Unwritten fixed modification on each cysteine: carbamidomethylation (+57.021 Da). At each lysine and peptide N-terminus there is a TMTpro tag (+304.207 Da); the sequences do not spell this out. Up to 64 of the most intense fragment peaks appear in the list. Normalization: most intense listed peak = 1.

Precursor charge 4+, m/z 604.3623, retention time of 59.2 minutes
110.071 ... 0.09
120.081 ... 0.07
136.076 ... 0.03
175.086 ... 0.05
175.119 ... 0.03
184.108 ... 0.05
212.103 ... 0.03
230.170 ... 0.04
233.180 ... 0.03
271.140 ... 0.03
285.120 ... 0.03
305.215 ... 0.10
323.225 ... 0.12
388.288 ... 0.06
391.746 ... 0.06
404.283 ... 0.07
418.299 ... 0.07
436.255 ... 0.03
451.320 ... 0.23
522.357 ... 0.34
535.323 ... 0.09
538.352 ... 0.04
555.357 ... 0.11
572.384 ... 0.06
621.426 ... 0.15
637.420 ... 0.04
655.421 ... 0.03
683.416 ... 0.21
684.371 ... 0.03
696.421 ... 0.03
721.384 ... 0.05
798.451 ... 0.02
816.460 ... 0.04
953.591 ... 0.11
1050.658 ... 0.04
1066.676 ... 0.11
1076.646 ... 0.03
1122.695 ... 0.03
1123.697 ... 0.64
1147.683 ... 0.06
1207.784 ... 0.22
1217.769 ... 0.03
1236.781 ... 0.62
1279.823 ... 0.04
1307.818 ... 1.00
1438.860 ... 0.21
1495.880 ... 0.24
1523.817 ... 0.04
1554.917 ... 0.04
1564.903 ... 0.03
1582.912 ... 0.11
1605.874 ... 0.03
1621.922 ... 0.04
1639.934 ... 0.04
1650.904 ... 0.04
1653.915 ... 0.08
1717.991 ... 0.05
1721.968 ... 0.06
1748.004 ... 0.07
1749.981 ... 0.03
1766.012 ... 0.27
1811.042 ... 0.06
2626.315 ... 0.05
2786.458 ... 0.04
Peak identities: 451.320 y1+; 522.357 y2+; 621.426 y3+; 953.591 b3+; 1066.676 b4+; 1123.697 b5+; 1236.781 b6+; 1307.818 b7+; 1438.860 b8+; 1495.880 b9+; 1582.912 b10+; 1639.934 b11+; 1564.903 b10-H2O+; 1621.922 b11-H2O+; 1279.823 a7+; 1554.917 a10+; 212.103 internal GT(-h2o)A; 285.120 internal GSGT(-h2o); 305.215 intact tag
Peptide candidates:
#1 KSEIGIAMGSGT(-h2o)AVAK (80%)
#2 KSEIGIAMGS(-h2o)GTAVAK (10%)
The doubt is over which residue is modified.

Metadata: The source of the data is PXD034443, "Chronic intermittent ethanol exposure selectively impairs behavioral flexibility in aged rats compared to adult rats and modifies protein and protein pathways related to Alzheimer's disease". The origin of the sample is Rattus norvegicus. Sample details: material: hippocampus; time: aged (70 weeks old at start); tmt mix: ethanol gavage and water gavage rats; fraction: 14. Proteins were cut into peptides with trypsin. What were the spectra measured on? Q Exactive HF.